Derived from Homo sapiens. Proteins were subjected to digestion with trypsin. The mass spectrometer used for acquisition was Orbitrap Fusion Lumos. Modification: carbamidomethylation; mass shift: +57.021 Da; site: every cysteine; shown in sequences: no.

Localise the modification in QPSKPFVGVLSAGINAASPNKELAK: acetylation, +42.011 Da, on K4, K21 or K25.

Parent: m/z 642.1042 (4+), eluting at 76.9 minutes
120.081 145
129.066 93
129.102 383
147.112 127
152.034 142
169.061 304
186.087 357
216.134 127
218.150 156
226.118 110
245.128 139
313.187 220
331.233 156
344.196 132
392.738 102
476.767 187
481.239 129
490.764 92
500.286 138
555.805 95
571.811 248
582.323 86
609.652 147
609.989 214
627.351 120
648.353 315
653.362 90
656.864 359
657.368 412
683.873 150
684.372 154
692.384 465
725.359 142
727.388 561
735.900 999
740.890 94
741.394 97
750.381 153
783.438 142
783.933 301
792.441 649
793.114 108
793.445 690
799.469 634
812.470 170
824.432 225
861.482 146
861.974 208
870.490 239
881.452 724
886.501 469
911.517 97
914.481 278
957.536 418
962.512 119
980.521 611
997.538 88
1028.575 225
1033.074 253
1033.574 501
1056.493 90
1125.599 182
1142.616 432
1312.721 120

K4 is the site: QPSK(ac)PFVGVLSAGINAASPNKELAK. The modification must be on K4, not on K21, to fit y15 2+ at 735.900, y16 2+ at 792.441 and y7 at 799.469. y15 2+ at 735.900, y16 2+ at 792.441 and y7 at 799.469: consistent with K4, not with K25.

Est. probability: 95%
Annotation:
120.081 → imm F
129.066 → internal AG
129.102 → y1-H2O
147.112 → y1
186.087 → internal NA
218.150 → y2
226.118 → b2
245.128 → internal PF
331.233 → y3
344.196 → internal PFV
500.286 → internal PFVGV
571.811 → y11 2+
582.323 → internal PNKEL
627.351 → b12 2+
648.353 → y13-NH3 2+
653.362 → internal PNKELA
656.864 → y13 2+
657.368 → y13 2+ isotope
683.873 → y14-NH3 2+
684.372 → y14-NH3 2+ isotope
692.384 → y14 2+
735.900 → y15 2+
783.933 → y16-NH3 2+
792.441 → y16 2+
799.469 → y7
861.482 → y18-H2O 2+
861.974 → y18-NH3 2+
870.490 → y18 2+
886.501 → y8
957.536 → y9
980.521 → b20-H2O 2+
1028.575 → y10
1033.074 → y21-H2O 2+
1033.574 → y21-NH3 2+
1125.599 → y11-NH3
1142.616 → y11
1312.721 → y13